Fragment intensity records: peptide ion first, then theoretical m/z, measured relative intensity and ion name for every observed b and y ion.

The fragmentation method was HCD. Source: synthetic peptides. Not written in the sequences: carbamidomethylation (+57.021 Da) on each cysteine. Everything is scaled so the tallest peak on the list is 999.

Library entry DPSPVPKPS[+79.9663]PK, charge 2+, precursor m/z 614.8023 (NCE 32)
ion 147.113: 210 (y1+)
ion 213.087: 330 (b2+)
ion 244.166: 639 (y2+)
ion 300.119: 400 (b3+)
ion 367.186: 110 (y6++)
ion 397.172: 90 (b4+)
ion 465.246: 290 (y8++)
ion 496.240: 100 (b5+)
ion 508.217: 210 (y4+)
ion 508.762: 110 (y9++)
ion 557.289: 450 (y10++)
ion 733.364: 999 (y6+)
ion 929.486: 659 (y8+)
ion 1016.518: 190 (y9+)

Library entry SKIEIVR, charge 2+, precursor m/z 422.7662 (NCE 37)
ion 175.119: 400 (y1+)
ion 216.134: 270 (b2+)
ion 274.187: 80 (y2+)
ion 329.218: 70 (b3+)
ion 379.250: 20 (y6++)
ion 387.271: 270 (y3+)
ion 516.314: 599 (y4+)
ion 629.398: 999 (y5+)
ion 757.493: 10 (y6+)

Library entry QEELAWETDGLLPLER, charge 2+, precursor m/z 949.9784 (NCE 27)
ion 175.119: 100 (y1+)
ion 258.108: 180 (b2+)
ion 304.162: 40 (y2+)
ion 387.151: 310 (b3+)
ion 417.246: 30 (y3+)
ion 500.235: 140 (b4+)
ion 514.298: 999 (y4+)
ion 571.272: 180 (b5+)
ion 627.382: 280 (y5+)
ion 664.846: 30 (y11++)
ion 740.466: 30 (y6+)
ion 757.352: 80 (b6+)
ion 797.488: 340 (y7+)
ion 886.394: 70 (b7+)
ion 912.515: 190 (y8+)
ion 1013.563: 460 (y9+)
ion 1102.469: 20 (b9+)
ion 1142.605: 589 (y10+)
ion 1159.490: 10 (b10+)
ion 1272.574: 50 (b11+)
ion 1328.684: 639 (y11+)
ion 1385.658: 60 (b12+)
ion 1399.722: 360 (y12+)
ion 1512.806: 110 (y13+)
ion 1641.848: 70 (y14+)

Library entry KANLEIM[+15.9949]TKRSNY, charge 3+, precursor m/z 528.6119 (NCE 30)
ion 182.081: 135 (y1+)
ion 200.139: 162 (b2+)
ion 278.658: 27 (b5++)
ion 314.182: 27 (b3+)
ion 384.704: 81 (y6++)
ion 408.718: 54 (b7++)
ion 427.266: 54 (b4+)
ion 458.221: 135 (y7++)
ion 514.763: 297 (y8++)
ion 539.257: 243 (y4+)
ion 556.309: 297 (b5+)
ion 579.285: 162 (y9++)
ion 635.827: 216 (y10++)
ion 667.352: 162 (y5+)
ion 669.393: 216 (b6+)
ion 692.848: 675 (y11++)
ion 701.877: 81 (b12++)
ion 728.367: 999 (y12++)
ion 768.400: 297 (y6+)
ion 915.435: 162 (y7+)
ion 1028.519: 81 (y8+)
ion 1157.562: 27 (y9+)

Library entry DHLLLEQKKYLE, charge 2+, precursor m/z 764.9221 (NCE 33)
ion 148.060: 30 (y1+)
ion 253.093: 999 (b2+)
ion 261.145: 60 (y2+)
ion 366.177: 689 (b3+)
ion 424.208: 20 (y3+)
ion 479.261: 220 (b4+)
ion 552.303: 80 (y4+)
ion 553.322: 50 (b9++)
ion 592.345: 80 (b5+)
ion 634.854: 70 (b10++)
ion 638.879: 20 (y10++)
ion 680.398: 60 (y5+)
ion 691.396: 60 (b11++)
ion 707.409: 30 (y11++)
ion 721.388: 60 (b6+)
ion 808.456: 20 (y6+)
ion 849.446: 30 (b7+)
ion 937.499: 40 (y7+)
ion 977.541: 30 (b8+)
ion 1050.583: 60 (y8+)
ion 1105.636: 20 (b9+)
ion 1163.667: 60 (y9+)
ion 1276.751: 20 (y10+)

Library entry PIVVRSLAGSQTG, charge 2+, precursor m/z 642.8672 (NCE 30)
ion 177.087: 719 (y2+)
ion 211.144: 999 (b2+)
ion 305.146: 140 (y3+)
ion 310.213: 360 (b3+)
ion 383.253: 30 (b7++)
ion 392.178: 30 (y4+)
ion 409.281: 60 (b4+)
ion 418.771: 90 (b8++)
ion 447.282: 70 (b9++)
ion 449.199: 50 (y5+)
ion 490.798: 200 (b10++)
ion 520.236: 80 (y6+)
ion 554.827: 360 (b11++)
ion 565.382: 160 (b5+)
ion 605.351: 210 (b12++)
ion 633.320: 20 (y7+)
ion 652.414: 60 (b6+)
ion 720.352: 20 (y8+)
ion 765.498: 360 (b7+)
ion 836.535: 549 (b8+)
ion 876.453: 140 (y9+)
ion 893.557: 290 (b9+)
ion 975.522: 250 (y10+)
ion 980.589: 430 (b10+)
ion 1074.590: 619 (y11+)
ion 1108.647: 480 (b11+)
ion 1187.674: 90 (y12+)

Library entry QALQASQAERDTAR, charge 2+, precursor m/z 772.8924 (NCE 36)
ion 175.119: 719 (y1+)
ion 200.103: 539 (b2+)
ion 246.156: 80 (y2+)
ion 313.187: 500 (b3+)
ion 347.204: 999 (y3+)
ion 462.231: 210 (y4+)
ion 517.255: 60 (y9++)
ion 552.773: 50 (y10++)
ion 616.803: 70 (y11++)
ion 618.332: 70 (y5+)
ion 673.345: 190 (y12++)
ion 1033.502: 70 (y9+)
ion 1104.539: 50 (y10+)
ion 1198.581: 689 (b11+)
ion 1299.629: 50 (b12+)
ion 1370.666: 80 (b13+)

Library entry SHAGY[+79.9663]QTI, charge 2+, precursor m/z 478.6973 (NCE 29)
ion 132.102: 689 (y1+)
ion 225.098: 500 (b2+)
ion 233.150: 430 (y2+)
ion 296.135: 270 (b3+)
ion 353.157: 170 (b4+)
ion 362.626: 110 (b6++)
ion 413.150: 330 (b7++)
ion 596.186: 999 (b5+)
ion 724.245: 929 (b6+)
ion 825.293: 539 (b7+)

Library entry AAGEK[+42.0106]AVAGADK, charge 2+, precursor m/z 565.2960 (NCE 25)
ion 143.081: 200 (b2+)
ion 147.113: 40 (y1+)
ion 200.103: 80 (b3+)
ion 262.140: 110 (y2+)
ion 329.146: 130 (b4+)
ion 333.177: 50 (y3+)
ion 390.198: 250 (y4+)
ion 401.227: 160 (y8++)
ion 461.235: 420 (y5+)
ion 465.748: 90 (y9++)
ion 494.259: 999 (y10++)
ion 499.251: 190 (b5+)
ion 529.777: 350 (y11++)
ion 560.304: 320 (y6+)
ion 570.288: 120 (b6+)
ion 631.341: 619 (y7+)
ion 669.357: 140 (b7+)
ion 740.394: 90 (b8+)
ion 797.415: 20 (b9+)
ion 801.446: 460 (y8+)
ion 868.452: 30 (b10+)
ion 930.489: 60 (y9+)
ion 983.479: 30 (b11+)
ion 987.511: 420 (y10+)
ion 1058.548: 10 (y11+)